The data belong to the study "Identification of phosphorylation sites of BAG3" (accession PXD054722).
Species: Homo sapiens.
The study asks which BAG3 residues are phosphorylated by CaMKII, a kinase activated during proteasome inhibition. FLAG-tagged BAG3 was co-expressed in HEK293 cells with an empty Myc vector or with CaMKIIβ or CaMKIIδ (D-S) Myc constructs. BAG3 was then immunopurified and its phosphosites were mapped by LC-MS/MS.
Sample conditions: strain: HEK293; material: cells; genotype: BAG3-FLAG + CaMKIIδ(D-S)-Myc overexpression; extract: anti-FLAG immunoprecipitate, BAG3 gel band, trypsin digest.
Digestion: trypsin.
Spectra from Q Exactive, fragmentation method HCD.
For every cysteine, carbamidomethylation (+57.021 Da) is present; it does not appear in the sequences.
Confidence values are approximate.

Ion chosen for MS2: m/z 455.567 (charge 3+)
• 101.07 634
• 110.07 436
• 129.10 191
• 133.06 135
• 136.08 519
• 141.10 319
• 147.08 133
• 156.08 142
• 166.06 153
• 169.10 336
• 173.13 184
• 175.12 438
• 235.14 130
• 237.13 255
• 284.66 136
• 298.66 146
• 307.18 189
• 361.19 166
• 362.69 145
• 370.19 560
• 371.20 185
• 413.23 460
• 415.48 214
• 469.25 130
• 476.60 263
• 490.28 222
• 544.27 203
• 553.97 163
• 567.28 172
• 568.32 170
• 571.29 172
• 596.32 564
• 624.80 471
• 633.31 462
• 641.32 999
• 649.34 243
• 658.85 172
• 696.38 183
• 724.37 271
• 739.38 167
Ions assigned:
101.07: Q immonium
110.07: H immonium
175.12: y1
298.66: b5^2+
362.69: b6^2+
371.20: b3
413.23: y3
544.27: y4
567.28: y9-NH3^2+
568.32: a5
596.32: b5
624.80: y10-NH3^2+
633.31: y10^2+
641.32: y5
696.38: a6
724.37: b6
Candidate sequences:
- VDRPQQPMTHR, probability 0.99
Modifications: none
Formula: C56H93N21O17S
Calculated mass: 1363.6779 Da
Explained intensity: 53%
Backbone bonds with an ion: 7 of 10
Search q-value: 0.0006
Protein match: BAG family molecular chaperone regulator 3 (BAG3, O95817)
Taxon: Homo sapiens
Observed mass: 1363.679 Da
Stretches of unproven order: D2-R3, P4-Q5, T9-H10